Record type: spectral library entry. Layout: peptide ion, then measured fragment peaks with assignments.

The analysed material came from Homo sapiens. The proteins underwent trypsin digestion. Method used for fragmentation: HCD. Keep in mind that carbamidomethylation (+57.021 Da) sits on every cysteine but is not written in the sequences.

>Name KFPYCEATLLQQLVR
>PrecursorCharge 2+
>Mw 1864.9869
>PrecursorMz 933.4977
#m/z | Height | ion
120.0808 | 15 | Imm-F
129.1023 | 95 | 
133.0430 | 16 | Imm-C(cam)
136.0759 | 19 | Imm-Y
175.1191 | 28 | y1
231.1495 | 15 | 
233.1286 | 59 | internal PY-28
261.1234 | 38 | internal PY
276.1710 | 20 | b2
331.1434 | 16 | 
421.1540 | 46 | internal PYC
515.3296 | 15 | y4
550.1964 | 24 | internal PYCE
621.2335 | 18 | internal PYCEA
643.3882 | 28 | y5
756.4728 | 43 | y6
795.9180 | 24 | y13^2
869.5564 | 35 | y7
970.6047 | 65 | y8
1041.6415 | 63 | y9
1170.6840 | 56 | y10
1291.6487 | 15 | 
1330.7152 | 100 | y11
1493.7767 | 41 | y12
1590.8290 | 98 | y13
$$$$
Probability: 99%

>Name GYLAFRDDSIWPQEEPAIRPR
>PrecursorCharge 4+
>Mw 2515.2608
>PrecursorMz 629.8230
#m/z | Height | ion
130.0652 | 3 | 
132.0811 | 4 | 
136.0759 | 8 | Imm-Y
159.0919 | 40 | Imm-W
170.0601 | 4 | 
187.0867 | 3 | 
193.0975 | 14 | a2
221.0923 | 7 | b2
226.1187 | 6 | internal PQ
272.1715 | 3 | y2
334.1782 | 3 | b3
355.1631 | 4 | internal PQE
355.2269 | 10 | y6^2
398.2197 | 24 | y10^3
419.7487 | 4 | y7^2
460.2461 | 3 | y11^3
484.2036 | 4 | internal PQEE
484.2706 | 9 | y8^2
539.7895 | 5 | y9-17^2
548.2999 | 11 | y9^2
588.3167 | 5 | y10-17^2
596.8260 | 100 | y10^2
662.8229 | 3 | b11^2
663.3224 | 3 | b11^2 M+1
689.8655 | 15 | y11^2
692.4205 | 4 | y6-17
704.6918 | 4 | y17^3
709.4493 | 9 | y6
728.3729 | 13 | y18^3
766.0670 | 12 | y19^3
805.3901 | 3 | 
918.4703 | 3 | 
938.4379 | 4 | b8
1007.4596 | 4 | b9-18
1025.4708 | 11 | b9
1110.5609 | 8 | a10
1120.5436 | 2 | b10-18
1138.5557 | 25 | b10
1296.6323 | 2 | a11
1324.6331 | 6 | b11
$$$$
Probability: 99%